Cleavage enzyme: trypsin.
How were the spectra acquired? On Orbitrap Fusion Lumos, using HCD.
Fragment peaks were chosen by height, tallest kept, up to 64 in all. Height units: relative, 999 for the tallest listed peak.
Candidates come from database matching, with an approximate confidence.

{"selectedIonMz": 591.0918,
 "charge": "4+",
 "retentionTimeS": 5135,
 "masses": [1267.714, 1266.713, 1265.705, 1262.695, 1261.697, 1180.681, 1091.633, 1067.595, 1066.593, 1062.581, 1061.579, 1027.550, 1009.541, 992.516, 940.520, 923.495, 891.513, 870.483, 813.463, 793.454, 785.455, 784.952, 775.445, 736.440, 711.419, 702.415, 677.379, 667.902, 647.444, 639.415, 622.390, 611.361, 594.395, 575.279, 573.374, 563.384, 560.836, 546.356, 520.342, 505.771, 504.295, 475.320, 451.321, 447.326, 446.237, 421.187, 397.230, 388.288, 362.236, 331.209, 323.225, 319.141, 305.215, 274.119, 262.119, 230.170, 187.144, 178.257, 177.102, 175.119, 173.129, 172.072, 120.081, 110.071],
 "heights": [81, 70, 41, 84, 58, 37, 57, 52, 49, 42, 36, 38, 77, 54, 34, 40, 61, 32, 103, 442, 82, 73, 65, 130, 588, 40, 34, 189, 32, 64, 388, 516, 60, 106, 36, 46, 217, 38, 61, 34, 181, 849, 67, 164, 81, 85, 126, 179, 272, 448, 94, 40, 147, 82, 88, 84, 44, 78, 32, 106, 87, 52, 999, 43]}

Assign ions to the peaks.
175.119 y1
331.209 y3
446.237 y4
575.279 y5
504.295 y6++
560.836 y7++
611.361 y8++
667.902 y9++
711.419 y10++
784.952 y11++
813.463 y12++
870.483 y13++
362.236 b1
475.320 b2
622.390 b3
793.454 b5
940.520 b6
1027.550 b7
702.415 y10-H2O++
775.445 b5-H2O
923.495 b6-NH3
1009.541 b7-H2O
447.326 a2
594.395 a3
172.072 internal-NG
262.119 internal-FN
319.141 internal-FNG
647.444 internal-TLK(+304.21)
677.379 internal-K(+304.21)ED
120.081 immonium F
305.215 whole tag
785.455 y11++ 13C

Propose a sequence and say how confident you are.
(+304.21)-GIFNGFSITLK(+304.21)EDGVR
Estimated confidence: almost certain